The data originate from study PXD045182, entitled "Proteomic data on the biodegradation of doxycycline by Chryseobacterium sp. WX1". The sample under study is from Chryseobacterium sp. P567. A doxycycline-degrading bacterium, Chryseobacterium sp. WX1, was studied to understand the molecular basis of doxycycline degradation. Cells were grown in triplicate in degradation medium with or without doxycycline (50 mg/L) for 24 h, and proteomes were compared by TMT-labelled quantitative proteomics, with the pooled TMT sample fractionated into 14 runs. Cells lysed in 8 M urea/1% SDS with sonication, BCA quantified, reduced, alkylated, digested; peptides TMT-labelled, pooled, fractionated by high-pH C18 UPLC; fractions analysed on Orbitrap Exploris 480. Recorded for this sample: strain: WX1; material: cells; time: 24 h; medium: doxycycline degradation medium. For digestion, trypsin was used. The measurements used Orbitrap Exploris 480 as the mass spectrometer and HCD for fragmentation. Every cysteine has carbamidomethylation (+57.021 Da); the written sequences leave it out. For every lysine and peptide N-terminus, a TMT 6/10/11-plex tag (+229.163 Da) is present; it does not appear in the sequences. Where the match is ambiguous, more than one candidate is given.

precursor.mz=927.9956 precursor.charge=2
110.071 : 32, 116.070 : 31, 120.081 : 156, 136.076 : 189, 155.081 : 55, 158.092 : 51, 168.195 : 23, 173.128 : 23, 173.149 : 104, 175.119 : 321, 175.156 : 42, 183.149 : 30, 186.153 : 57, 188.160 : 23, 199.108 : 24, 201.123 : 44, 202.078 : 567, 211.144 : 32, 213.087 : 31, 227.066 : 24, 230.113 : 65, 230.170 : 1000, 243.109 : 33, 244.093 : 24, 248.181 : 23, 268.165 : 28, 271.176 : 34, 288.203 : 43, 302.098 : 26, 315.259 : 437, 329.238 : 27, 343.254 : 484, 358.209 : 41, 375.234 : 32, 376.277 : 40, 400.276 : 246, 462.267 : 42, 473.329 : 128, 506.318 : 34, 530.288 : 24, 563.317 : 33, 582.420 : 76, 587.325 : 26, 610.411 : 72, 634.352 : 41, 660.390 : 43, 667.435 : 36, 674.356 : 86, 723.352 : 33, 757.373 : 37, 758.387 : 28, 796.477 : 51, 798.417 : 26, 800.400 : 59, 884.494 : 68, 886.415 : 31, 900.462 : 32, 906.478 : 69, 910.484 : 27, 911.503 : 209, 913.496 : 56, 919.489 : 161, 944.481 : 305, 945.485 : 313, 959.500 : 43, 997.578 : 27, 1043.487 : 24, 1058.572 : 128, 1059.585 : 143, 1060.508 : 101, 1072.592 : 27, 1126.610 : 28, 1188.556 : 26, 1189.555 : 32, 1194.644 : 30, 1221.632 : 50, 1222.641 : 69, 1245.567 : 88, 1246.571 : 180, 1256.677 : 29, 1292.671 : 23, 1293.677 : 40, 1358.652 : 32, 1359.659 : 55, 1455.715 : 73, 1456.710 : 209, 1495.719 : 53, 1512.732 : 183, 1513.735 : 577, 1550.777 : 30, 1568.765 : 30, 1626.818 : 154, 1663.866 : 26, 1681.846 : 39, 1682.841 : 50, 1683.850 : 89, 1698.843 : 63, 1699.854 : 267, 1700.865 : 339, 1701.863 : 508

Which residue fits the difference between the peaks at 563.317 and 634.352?
Observed 71.035, residue mass 71.037, matched to alanine (A).

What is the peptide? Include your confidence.
1. IGPLGEDFYATSSIR - 0.99

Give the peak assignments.
120.08 = imm F; 136.08 = imm Y; 158.09 = y1-NH3+; 175.12 = y1+; 230.17 = intact tag; 268.17 = internal GPL; 271.18 = y2-NH3+; 288.20 = y2+; 302.10 = internal GED; 315.26 = a1+; 343.25 = b1+; 358.21 = y3-NH3+; 375.23 = y3+; 400.28 = b2+; 462.27 = y4+; 563.32 = y5+; 582.42 = a4+; 610.41 = b4+; 634.35 = y6+; 667.44 = b5+; 796.48 = b6+; 911.50 = b7+; 944.48 = y8+; 945.49 = y8+ M+1; 1058.57 = b8+; 1059.59 = b8+ M+1; 1188.56 = y10+; 1189.56 = y10+ M+1; 1221.63 = b9+; 1222.64 = b9+ M+1; 1245.57 = y11+; 1292.67 = b10+; 1358.65 = y12+; 1455.72 = y13+; 1495.72 = y14-NH3+; 1512.73 = y14+